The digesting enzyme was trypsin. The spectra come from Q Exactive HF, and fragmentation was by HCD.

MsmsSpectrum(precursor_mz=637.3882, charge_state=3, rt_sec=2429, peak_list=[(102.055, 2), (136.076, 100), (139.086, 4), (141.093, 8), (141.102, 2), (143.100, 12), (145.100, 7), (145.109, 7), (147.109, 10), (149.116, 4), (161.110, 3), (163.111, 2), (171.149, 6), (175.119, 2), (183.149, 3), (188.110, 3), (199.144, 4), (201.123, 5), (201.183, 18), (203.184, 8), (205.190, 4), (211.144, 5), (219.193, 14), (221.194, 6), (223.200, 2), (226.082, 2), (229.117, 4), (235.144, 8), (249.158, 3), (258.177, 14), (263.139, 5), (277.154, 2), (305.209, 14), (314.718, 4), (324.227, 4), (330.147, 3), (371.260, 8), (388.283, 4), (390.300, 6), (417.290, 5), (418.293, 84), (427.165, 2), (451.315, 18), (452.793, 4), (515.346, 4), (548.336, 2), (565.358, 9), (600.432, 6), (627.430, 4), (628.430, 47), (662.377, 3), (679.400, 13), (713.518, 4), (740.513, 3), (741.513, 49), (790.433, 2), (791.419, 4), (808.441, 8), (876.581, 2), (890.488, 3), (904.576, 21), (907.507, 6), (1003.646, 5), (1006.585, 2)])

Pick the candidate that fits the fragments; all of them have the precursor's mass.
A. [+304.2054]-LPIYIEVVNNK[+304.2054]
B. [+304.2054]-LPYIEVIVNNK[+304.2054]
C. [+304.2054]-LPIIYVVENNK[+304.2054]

Best fit: C
Number of matched b and y ions: 8 for A, 5 for B and 12 for C.

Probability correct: 99%
Labelled peaks:
* 136.076 = imm Y
* 418.293 = b1+
* 741.513 = b4+
* 628.430 = b3+
* 904.576 = b5+
* 451.315 = y1+
* 305.209 = cleaved tag
* 679.400 = y3+
* 565.358 = y2+
* 235.144 = YV-CO internal
* 808.441 = y4+
* 390.300 = a1+
* 171.149 = VV-CO internal
* 907.507 = y5+
* 600.432 = a3+
* 263.139 = YV internal
* 211.144 = PI internal
* 201.123 = VE-CO internal
* 1003.646 = b6+
* 515.346 = b2+
* 791.419 = y4-NH3+
* 324.227 = PII internal
* 229.117 = VE internal
* 713.518 = a4+
* 199.144 = VV internal
* 183.149 = PI-CO internal
* 249.158 = IY-CO internal
* 662.377 = y3-NH3+
* 890.488 = y5-NH3+
* 790.433 = y4-H2O+
* 277.154 = IY internal
* 876.581 = a5+
* 1006.585 = y6+
* 102.055 = imm E
* 548.336 = y2-NH3+